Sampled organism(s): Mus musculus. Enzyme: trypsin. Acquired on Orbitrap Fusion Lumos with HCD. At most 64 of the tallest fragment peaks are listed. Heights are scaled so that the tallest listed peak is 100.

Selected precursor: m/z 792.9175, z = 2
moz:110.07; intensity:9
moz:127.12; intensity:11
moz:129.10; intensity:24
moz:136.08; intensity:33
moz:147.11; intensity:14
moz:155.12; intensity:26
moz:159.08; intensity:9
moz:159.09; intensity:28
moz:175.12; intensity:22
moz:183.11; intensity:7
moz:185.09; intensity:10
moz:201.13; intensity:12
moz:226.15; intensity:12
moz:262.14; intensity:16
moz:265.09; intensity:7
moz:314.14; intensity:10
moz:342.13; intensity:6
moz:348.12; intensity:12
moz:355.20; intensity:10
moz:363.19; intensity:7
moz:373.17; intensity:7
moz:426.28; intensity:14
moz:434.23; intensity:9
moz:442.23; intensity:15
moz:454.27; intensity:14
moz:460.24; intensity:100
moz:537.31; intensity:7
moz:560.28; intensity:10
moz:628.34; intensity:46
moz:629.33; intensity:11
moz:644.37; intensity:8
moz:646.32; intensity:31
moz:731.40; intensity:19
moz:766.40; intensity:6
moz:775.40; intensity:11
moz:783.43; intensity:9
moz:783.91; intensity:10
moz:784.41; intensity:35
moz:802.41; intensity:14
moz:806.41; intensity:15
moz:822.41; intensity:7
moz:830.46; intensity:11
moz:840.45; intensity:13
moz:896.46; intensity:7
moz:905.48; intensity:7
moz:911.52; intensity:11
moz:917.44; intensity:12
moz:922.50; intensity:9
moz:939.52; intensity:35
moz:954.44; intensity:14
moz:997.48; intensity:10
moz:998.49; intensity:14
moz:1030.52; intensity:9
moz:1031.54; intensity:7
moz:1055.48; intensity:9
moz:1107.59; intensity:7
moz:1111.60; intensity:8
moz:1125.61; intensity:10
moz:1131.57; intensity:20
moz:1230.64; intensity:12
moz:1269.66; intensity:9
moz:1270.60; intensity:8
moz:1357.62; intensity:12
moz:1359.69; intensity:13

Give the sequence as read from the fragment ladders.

Precursor m/z 792.9175, charge 2+, neutral mass 1583.820 Da.

y series | from C-terminus | start H2O + H+ (19.018):
y1 147.11: +128.09 = K
y2 262.14: +115.03 = D
y3 363.19: +101.05 = T
y4 460.24: +97.05 = P
y5 646.32: +186.08 = W
y? 802.41: +156.09 = a gap, perhaps R, or G + V
y? 917.44: +115.03 = D
y? 1030.52: +113.08 = L/I
y? 1131.57: +101.05 = T
y? 1230.64: +99.07 = V
y? 1359.69: +129.05 = E
What is left from the last y ion to MH+: 225.14 = a gap, perhaps K + P

b ions in order from the N-terminus, measured from a proton (1.007):
b1 155.12: +154.11 = K with the terminal +26.02
b2 226.15: +71.03 = A
b3 355.20: +129.05 = E
b4 454.27: +99.07 = V
b? 783.43: +329.16 = a gap of unknown composition
b? 840.45: +57.02 = G
b? 939.52: +99.07 = V
b? 1125.61: +186.09 = W

The assignment is [Delta:H(2)C(2)]-KAEVTLDGVWPTDK, and calculation gives its mass as 1583.820 Da. Caveat: nothing in these steps tells L from I.

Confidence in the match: 85%
Ions assigned: y4 460.24; b9 939.52; precursor-NH3^2 784.41; y5 646.32; W immonium 159.09; b1 155.12; y1-H2O 129.10; y10 1131.57; y2 262.14; y4-H2O 442.23; a4 426.28; b4 454.27; y1 147.11; y7 802.41; b8 840.45; y12 1359.69; internal VT 201.13; b2 226.15; y8 917.44; y11 1230.64; a1 127.12; a9 911.52; b10 1125.61; b3 355.20; precursor-H2O^2 783.91; internal PTD 314.14; b9-NH3 922.50; b7 783.43; y9 1030.52; b5-H2O 537.31; y3 363.19; internal VT-H2O 183.11; b10-H2O 1107.59; b7-NH3 766.40